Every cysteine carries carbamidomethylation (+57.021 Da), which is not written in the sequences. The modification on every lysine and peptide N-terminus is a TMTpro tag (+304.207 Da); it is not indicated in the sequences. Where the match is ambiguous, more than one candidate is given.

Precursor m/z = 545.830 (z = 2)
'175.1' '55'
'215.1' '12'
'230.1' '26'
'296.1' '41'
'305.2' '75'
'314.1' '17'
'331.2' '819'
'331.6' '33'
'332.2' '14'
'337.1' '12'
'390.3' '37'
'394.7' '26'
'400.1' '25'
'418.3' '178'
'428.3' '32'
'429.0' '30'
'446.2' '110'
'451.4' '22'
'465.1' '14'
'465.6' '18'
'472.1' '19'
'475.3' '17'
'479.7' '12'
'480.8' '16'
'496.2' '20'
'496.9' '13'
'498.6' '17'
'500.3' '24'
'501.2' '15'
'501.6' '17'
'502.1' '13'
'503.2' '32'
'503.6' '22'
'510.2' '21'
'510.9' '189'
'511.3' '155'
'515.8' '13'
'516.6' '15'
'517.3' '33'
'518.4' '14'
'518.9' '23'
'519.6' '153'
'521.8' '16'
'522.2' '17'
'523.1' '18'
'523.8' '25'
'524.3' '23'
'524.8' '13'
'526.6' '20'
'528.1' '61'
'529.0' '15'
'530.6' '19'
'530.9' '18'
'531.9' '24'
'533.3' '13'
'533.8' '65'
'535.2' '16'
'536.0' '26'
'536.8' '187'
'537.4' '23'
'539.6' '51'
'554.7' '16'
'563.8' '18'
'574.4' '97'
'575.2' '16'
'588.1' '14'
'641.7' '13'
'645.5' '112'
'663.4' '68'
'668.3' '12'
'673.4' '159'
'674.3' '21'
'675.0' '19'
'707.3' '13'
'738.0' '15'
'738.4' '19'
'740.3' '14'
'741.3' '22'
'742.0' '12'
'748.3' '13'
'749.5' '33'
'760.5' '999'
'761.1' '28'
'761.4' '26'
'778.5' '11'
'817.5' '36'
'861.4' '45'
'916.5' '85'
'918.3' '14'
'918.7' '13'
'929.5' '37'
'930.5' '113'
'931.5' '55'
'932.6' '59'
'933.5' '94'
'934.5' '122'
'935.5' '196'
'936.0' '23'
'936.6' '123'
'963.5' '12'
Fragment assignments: 175.1 [y1 +R]; 331.2 [y3 +GV]; 446.2 [y4 +D]; 673.4 [y7 +VGA]; 418.3 [b1 +L]; 574.4 [b3 +VG]; 645.5 [b4 +A]; 760.5 [b5 +D]; 817.5 [b6 +G]; 916.5 [b7 +V]; 428.3 [y4-H2O]; 390.3 [a1]; 536.8 [precursor-H2O²⁺]; 674.3 [y7+i]
Assignment: LVGADGVR
Confidence: high, 98%
Calculated mass: 1089.6467 Da
Cleavages seen: 6 of 7
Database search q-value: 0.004
From protein: Helicase-like (KY5_6034, A0A291QHH6)
Residues: 892-899
Protein's organism: Streptomyces formicae
Measured neutral mass: 1089.645 Da
Cleavage: one end was not made by the enzyme
Order not shown by the fragments: V2-G3

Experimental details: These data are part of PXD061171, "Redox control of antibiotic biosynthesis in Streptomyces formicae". The sample was obtained from Streptomyces formicae. Sample details: material: whole-cell biomass; medium: SFM agar; time: 5 days growth. Digested with trypsin. Instrument used: Orbitrap Eclipse. Fragmentation used: CID. Expect fragment mass errors of up to 0.5 m/z.